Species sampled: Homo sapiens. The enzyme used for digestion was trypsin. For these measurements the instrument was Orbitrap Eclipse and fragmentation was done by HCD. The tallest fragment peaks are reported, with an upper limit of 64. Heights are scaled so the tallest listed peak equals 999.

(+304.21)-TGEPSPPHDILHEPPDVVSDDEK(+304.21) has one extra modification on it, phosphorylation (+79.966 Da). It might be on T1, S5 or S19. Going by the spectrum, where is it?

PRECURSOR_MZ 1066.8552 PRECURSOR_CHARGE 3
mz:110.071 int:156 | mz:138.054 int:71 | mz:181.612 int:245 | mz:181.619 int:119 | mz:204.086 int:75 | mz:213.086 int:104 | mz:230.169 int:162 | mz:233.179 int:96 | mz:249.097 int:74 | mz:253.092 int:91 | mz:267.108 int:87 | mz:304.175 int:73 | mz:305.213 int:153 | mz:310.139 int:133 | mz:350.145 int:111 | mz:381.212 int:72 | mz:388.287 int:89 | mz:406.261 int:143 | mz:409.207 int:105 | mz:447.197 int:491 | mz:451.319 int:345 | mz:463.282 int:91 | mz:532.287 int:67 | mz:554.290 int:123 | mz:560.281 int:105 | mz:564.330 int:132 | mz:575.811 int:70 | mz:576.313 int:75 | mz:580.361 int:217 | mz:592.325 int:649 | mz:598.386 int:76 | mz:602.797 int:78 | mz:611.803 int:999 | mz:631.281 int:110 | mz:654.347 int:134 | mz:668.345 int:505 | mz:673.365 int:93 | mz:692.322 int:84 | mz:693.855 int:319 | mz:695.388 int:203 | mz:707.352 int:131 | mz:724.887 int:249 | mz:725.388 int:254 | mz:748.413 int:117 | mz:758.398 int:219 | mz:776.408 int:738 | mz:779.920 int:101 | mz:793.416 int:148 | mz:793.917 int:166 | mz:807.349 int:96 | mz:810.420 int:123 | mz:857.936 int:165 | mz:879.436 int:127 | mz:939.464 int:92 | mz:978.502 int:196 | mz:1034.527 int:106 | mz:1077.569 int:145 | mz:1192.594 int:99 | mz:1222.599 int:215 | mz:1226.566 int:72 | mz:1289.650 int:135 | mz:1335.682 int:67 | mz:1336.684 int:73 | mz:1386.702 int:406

Result: site S19, (+304.21)-TGEPSPPHDILHEPPDVVS(+79.97)DDEK(+304.21). The ions b9(2+) at 611.803, b10(2+) at 668.345 and b5 at 776.408 fit S19 and not S5. Evidence: b3 at 592.325, b9(2+) at 611.803 and b5 at 776.408. Fits S19. Does not fit T1.

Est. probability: 99%
Annotated peaks: 451.32 = y1, 580.36 = y2, 695.39 = y3, 810.42 = y4, 406.26 = b1, 463.28 = b2, 592.33 = b3, 776.41 = b5, 554.29 = b8(2+), 1222.60 = b9, 611.80 = b9(2+), 1335.68 = b10, 668.35 = b10(2+), 724.89 = b11(2+), 793.42 = b12(2+), 857.94 = b13(2+), 879.44 = y5-H3PO4, 978.50 = y6-H3PO4, 1077.57 = y7-H3PO4, 1192.59 = y8-H3PO4, 1289.65 = y9-H3PO4, 1386.70 = y10-H3PO4, 693.86 = y10-H3PO4(2+), 758.40 = b5-H2O, 602.80 = b9-H2O(2+), 564.33 = a3, 748.41 = a5, 213.09 = internal PD, 249.10 = internal HE-H2O, 253.09 = internal HD, 267.11 = internal HE, 310.14 = internal PPD, 350.15 = internal PHD, 409.21 = internal PPDV, 447.20 = internal PPHD, 560.28 = internal PPHDI, 576.31 = internal PHDIL, 631.28 = internal PSPPHD, 673.37 = internal PPHDIL, 110.07 = immonium H, 305.21 = cleaved tag, 725.39 = b11(2+) iso1, 793.92 = b12(2+) iso1, 1336.68 = b10 iso1